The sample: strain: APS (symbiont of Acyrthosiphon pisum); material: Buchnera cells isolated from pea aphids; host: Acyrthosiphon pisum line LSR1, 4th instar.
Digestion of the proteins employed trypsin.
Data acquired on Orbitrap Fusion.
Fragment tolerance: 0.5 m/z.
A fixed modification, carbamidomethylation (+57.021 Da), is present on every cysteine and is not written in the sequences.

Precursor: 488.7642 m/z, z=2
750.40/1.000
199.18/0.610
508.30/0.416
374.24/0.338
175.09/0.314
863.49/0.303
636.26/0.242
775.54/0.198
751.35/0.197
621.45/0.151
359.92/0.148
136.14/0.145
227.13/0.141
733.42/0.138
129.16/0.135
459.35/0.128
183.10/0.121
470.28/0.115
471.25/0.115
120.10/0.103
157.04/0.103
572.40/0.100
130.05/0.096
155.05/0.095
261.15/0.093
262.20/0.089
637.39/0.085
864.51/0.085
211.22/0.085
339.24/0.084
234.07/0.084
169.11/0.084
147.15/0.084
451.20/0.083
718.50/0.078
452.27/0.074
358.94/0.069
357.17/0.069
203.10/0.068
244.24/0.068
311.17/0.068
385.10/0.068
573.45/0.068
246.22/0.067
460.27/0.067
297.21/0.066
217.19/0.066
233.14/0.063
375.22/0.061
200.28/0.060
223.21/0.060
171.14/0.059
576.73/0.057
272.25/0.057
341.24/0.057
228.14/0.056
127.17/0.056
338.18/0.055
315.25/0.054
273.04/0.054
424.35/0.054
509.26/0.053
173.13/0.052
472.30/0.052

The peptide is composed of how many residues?
Length: 8 residues.

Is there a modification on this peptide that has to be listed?
Negative.

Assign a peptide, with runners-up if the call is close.
ILNFDQAR
Est. probability: 99%

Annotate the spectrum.
imm. F 120.10
y1-H2O 157.04
y1 175.09
a2 199.18
b2 227.13
y2 246.22
b3 341.24
y3-NH3 357.17
y3 374.24
y3 13C 375.22
b4-H2O 470.28
y5 636.26
y5 13C 637.39
y6 750.40
y6 13C 751.35
y7 863.49
y7 13C 864.51

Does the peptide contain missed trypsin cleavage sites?
Missed sites: 0.

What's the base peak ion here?
m/z: 750.40 | Ion: y6 | Description: the last 6 residues (NFDQAR), charge 1+